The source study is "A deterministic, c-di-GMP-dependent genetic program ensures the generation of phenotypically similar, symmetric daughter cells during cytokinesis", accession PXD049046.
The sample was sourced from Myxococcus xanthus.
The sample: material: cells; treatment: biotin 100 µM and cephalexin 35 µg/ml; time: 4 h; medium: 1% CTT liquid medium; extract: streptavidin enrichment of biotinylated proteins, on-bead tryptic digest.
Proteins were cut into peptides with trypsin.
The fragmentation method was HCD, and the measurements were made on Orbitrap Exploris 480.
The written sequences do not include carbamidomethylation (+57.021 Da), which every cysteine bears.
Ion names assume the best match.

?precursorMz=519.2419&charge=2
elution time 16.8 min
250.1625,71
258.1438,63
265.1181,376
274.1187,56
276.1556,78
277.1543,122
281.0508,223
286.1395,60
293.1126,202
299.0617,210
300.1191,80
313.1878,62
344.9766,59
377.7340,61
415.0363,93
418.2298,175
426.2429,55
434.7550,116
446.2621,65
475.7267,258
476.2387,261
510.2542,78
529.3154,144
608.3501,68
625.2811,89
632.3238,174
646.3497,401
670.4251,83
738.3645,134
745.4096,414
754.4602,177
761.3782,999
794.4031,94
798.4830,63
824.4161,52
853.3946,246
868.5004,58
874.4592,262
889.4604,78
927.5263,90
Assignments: 276.1556: y2 | 510.2542: y4 | 625.2811: y5 | 738.3645: y6 | 853.3946: y7 | 475.7267: y8++ | 300.1191: b3 | 258.1438: y2-H2O
Potential peptides:
#1 SPDLDSFEK (confidence 99%)
Mods: none
Calculated mass: 1036.4713 Da
Mass error: -2.0 ppm
Intensity explained: 16%
Backbone bonds with an ion: 6 of 8
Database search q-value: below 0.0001
Source protein: Protein GrpE (grpE, P95333)
Residues: 133-141
Taxon: Myxococcus xanthus
Neutral mass: 1036.469 Da
Order not fixed by the main ion series: S6-F7, E8-K9
Probably mixed in: VADDVKEGAPSVLVR (3+), giving 286.1395: b3 | 670.4251: y6 | 798.4830: y8 | 927.5263: y9